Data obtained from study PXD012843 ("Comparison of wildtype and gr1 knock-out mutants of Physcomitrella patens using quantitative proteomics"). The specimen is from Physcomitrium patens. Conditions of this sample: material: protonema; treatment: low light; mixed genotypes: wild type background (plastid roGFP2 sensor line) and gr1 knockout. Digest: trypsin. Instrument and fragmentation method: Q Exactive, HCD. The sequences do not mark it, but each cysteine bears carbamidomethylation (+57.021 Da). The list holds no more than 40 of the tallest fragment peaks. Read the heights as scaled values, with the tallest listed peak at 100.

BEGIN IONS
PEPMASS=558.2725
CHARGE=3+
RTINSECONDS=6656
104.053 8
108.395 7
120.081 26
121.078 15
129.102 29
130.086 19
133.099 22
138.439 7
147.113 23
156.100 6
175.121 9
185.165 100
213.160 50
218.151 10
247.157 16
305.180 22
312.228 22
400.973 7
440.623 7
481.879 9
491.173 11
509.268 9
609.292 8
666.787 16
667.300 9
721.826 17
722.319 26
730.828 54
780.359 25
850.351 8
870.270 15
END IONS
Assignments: 147.113: y1 +K, 218.151: y2 +A, 305.180: y3 +S, 609.292: y10^2+, 666.787: y11^2+ +D, 730.828: y12^2+ +Q, 780.359: y13^2+ +V, 213.160: b2 +IV, 129.102: y1-H2O, 130.086: y1-NH3, 721.826: y12-H2O^2+, 722.319: y12-NH3^2+, 185.165: a2, 104.053: Imm-M, 120.081: Imm-F
Top candidate: IVQDTDRDFFMSAK, confident, 99%
Precursor error: +1.8 ppm
Explained intensity: 71%
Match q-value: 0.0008
Observed mass: 1671.796 Da